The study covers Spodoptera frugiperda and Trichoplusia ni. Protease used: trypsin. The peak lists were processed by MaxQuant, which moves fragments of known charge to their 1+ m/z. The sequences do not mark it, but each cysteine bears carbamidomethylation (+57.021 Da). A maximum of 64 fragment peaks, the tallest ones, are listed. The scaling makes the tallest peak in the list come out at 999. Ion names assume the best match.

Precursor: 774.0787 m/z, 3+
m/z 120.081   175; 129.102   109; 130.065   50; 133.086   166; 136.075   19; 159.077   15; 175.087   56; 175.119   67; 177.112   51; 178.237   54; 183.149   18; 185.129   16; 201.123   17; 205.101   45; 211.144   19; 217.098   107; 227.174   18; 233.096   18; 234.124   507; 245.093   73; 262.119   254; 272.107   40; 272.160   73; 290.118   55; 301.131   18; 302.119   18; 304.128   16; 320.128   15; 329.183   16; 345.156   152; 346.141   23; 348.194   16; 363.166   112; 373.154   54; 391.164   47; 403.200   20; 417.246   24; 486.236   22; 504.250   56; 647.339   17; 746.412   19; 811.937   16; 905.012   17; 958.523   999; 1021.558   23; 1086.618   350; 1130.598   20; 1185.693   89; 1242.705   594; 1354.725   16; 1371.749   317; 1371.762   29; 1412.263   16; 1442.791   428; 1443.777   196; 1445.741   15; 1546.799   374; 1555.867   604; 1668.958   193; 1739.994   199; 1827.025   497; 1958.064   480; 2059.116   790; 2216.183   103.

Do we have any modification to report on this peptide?
Modifications to report: none.

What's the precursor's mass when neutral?
Computed: 2319.214 Da. Method: (m/z − 1.00728) × 3.

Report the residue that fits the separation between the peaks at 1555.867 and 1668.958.
Observed 113.091, residue mass 113.084, matched to leucine or isoleucine (L/I).

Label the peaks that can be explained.
175.119: y1
417.246: y3
647.339: y5
958.523: y8
1086.618: y9
1185.693: y10
1242.705: y11
1371.749: y12
1442.791: y13
1555.867: y14
1668.958: y15
1739.994: y16
1827.025: y17
1958.064: y18
2059.116: y19
262.119: b2
363.166: b3
1354.725: y12-NH3
905.012: y17-H2O²⁺
245.093: b2-NH3
345.156: b3-H2O
346.141: b3-NH3
234.124: a2
159.077: int(SA)
185.129: int(AI)
205.101: int(TM-CO)
227.174: int(IL)
233.096: int(TM)
272.107: int(MSA-H2O)
272.160: int(SAI)
290.118: int(MSA)
302.119: int(TMS-H2O)
320.128: int(TMS)
391.164: int(TMSA)
403.200: int(MSAI)
120.081: imm. F

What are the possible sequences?
NFTMSAILAEGVKPTLTELER (prob. 0.99)

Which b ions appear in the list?
b2 and b3.

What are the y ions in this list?
y1, y3, y5, y8, y9, y10, y11, y12, y13, y14, y15, y16, y17, y18 and y19.

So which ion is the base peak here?
The peak at m/z 958.523 is assigned to y8, which represents the last 8 residues (PTLTELER), charge 1+.